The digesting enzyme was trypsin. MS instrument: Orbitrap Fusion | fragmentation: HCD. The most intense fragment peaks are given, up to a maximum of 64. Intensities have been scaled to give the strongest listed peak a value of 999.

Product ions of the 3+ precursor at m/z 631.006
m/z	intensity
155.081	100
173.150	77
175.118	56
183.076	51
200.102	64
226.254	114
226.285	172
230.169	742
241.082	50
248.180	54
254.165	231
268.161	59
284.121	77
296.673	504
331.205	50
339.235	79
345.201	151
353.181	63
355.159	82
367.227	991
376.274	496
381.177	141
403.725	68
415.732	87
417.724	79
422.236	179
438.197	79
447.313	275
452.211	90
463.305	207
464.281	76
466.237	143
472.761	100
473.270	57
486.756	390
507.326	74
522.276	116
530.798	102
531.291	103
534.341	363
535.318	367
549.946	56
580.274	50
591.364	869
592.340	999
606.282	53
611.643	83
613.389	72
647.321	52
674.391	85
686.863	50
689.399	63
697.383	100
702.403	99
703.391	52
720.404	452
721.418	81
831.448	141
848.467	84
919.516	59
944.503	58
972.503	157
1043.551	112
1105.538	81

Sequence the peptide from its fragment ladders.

Taking the precursor at m/z 631.006 with its charge of 3+, we get a neutral mass of 1889.996 Da.

y fragments, read from the C-terminus, starting with one water and one proton (19.018):
y1 376.274: +357.256 = K(+229.16)
y2 447.313: +71.039 = A
y3 534.341: +87.028 = S
y4 591.364: +57.023 = G
y5 720.404: +129.040 = E
y6 848.467: +128.063 = Q
Beyond the last y ion, up to the whole peptide (MH+): 1042.54 = an open gap

b series, read from the N-terminus, starting from a proton (1.007):
b1 367.227: +366.220 = H with the terminal +229.16
b2 464.281: +97.054 = P
b3 535.318: +71.037 = A
b4 592.340: +57.022 = G
b5 689.399: +97.059 = P
b 972.503: +283.104 = an open gap
b 1043.551: +71.048 = A

These singly charged ions give only part of the sequence: (+229.16)-HPAGP[gap 283.104]AQEGSAK(+229.16).

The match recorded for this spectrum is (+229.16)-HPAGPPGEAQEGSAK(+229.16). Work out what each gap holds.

Gap 283.104 -> PGE (283.117)
Whole peptide: calculated 1890.000 Da, measured 1889.996.

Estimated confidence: very strong
Explained peaks: 155.081 internal-GP, 200.102 internal-AQ, 230.169 cleaved tag, 268.161 b(3)^2+, 284.121 internal-PGE, 296.673 b(4)^2+, 339.235 a(1), 345.201 b(5)^2+, 355.159 internal-PGEA, 367.227 b(1), 376.274 y(1), 381.177 internal-PPGE, 415.732 y(6)-H2O^2+, 422.236 b(7)^2+, 447.313 y(2), 452.211 internal-PPGEA, 464.281 b(2), 486.756 b(8)^2+, 507.326 a(3), 522.276 b(9)^2+, 534.341 y(3), 535.318 b(3), 580.274 internal-PPGEAQ, 591.364 y(4), 592.340 b(4), 689.399 b(5), 702.403 y(5)-H2O, 703.391 y(5)-NH3, 720.404 y(5), 831.448 y(6)-NH3, 848.467 y(6), 972.503 b(8), 1043.551 b(9)